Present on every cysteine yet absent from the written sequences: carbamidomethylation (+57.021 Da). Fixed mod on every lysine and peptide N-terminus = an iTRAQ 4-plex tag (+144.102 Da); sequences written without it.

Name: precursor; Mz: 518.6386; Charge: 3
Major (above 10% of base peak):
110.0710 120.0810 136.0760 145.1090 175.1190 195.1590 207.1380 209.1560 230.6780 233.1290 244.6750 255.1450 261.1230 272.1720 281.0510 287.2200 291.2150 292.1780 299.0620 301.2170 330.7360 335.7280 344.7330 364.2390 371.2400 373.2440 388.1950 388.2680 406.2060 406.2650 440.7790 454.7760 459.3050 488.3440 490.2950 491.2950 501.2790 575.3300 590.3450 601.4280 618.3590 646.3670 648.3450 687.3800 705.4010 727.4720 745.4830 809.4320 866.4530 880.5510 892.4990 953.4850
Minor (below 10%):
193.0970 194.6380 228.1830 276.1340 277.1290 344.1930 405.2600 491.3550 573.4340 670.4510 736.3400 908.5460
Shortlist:
#1 KAISGYAGFVPR | 99%
Molecular formula: C67[13C]6H116N18[15N]2O17; Theoretical neutral mass: 1552.8969 Da; Error: -1.9 ppm; Cleavages seen: 10 of 11; Species: Mus musculus; Measured neutral mass: 1552.894 Da
Fragment ions: 120.0810 -> imm. F | 136.0760 -> imm. Y | 145.1090 -> intact tag | 175.1190 -> y1+ | 209.1560 -> b1++ | 244.6750 -> b2++ | 255.1450 -> y2-NH3+ | 272.1720 -> y2+ | 276.1340 -> int AGF | 301.2170 -> b3++ | 335.7280 -> b4-H2O++ | 344.7330 -> b4++ | 364.2390 -> b5-H2O++ | 371.2400 -> y3+ | 373.2440 -> b5++ | 454.7760 -> b6++ | 488.3440 -> b2+ | 490.2950 -> b7++ | 501.2790 -> y4-NH3+ | 573.4340 -> a3+ | 575.3300 -> y5+ | 601.4280 -> b3+ | 646.3670 -> y6+ | 670.4510 -> b4-H2O+ | 727.4720 -> b5-H2O+ | 745.4830 -> b5+ | 809.4320 -> y7+ | 866.4530 -> y8+ | 880.5510 -> a6+ | 908.5460 -> b6+ | 953.4850 -> y9+

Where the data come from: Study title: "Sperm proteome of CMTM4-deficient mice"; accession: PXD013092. Sample origin: Mus musculus. Sample conditions: material: sperm; itraq mix: Cmtm4 knockout and wild type. Proteolytic enzyme: trypsin. Instrument for these spectra: Q Exactive.